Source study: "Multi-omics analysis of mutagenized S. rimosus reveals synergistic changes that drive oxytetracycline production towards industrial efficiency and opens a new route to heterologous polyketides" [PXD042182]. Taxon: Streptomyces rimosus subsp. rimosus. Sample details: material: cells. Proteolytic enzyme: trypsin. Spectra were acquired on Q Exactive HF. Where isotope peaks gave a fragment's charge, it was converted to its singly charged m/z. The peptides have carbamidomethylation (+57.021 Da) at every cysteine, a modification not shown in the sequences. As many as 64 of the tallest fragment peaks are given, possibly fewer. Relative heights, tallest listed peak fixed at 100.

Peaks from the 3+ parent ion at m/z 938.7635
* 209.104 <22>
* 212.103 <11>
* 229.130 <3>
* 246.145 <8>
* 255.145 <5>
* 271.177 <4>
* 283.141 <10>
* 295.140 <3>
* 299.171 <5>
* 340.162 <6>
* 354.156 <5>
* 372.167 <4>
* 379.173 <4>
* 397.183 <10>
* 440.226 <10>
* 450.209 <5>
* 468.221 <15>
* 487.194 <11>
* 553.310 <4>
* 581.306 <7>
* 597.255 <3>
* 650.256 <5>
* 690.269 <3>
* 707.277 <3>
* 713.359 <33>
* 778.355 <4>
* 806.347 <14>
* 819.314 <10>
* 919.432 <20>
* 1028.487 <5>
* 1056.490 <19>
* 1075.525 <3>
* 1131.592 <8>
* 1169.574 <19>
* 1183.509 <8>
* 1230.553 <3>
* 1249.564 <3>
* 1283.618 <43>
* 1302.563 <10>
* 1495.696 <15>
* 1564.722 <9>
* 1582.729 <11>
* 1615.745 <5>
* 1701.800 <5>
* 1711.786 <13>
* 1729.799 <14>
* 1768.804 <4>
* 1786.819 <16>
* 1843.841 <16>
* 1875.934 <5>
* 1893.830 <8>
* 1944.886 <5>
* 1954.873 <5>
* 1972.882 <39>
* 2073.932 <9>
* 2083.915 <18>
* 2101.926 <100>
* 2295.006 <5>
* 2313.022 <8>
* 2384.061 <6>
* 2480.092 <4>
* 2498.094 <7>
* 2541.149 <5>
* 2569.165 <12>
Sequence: HAYDYGVIHLNPDSFGGEEPGGAGGALGG
Match confidence: confident, 99%
Not ruled out: none
Elemental formula: C124H176N34O42; Calculated mass: 2813.2681 Da; Precursor mass error: +0.2 ppm; Explained intensity: 79%; Bonds covered: 21 of 28; Neutral mass: 2813.269 Da; Order not shown by the fragments: H1-A2, P12-D13, P20-G22, L27-G29
Explained peaks: [(209.104, "b2+"), (212.103, "internal NP"), (246.145, "y3+"), (283.141, "internal PGGA"), (299.171, "y4-H2O+"), (340.162, "internal PGGAG"), (354.156, "b3-H2O+"), (372.167, "b3+"), (397.183, "internal PGGAGG"), (487.194, "b4+"), (650.256, "b5+"), (707.277, "b6+"), (713.359, "y10+"), (778.355, "a7+"), (806.347, "b7+"), (919.432, "b8+"), (1056.490, "b9+"), (1169.574, "b10+"), (1249.564, "b25++"), (1283.618, "b11+"), (1495.696, "b13+"), (1564.722, "b14-H2O+"), (1582.729, "b14+"), (1701.800, "a15+"), (1711.786, "b15-H2O+"), (1729.799, "b15+"), (1768.804, "b16-H2O+"), (1786.819, "b16+"), (1843.841, "b17+"), (1944.886, "a18+"), (1954.873, "b18-H2O+"), (1972.882, "b18+"), (2073.932, "a19+"), (2083.915, "b19-H2O+"), (2101.926, "b19+"), (2295.006, "b22-H2O+"), (2313.022, "b22+"), (2384.061, "b23+"), (2480.092, "b25-H2O+"), (2498.094, "b25+")]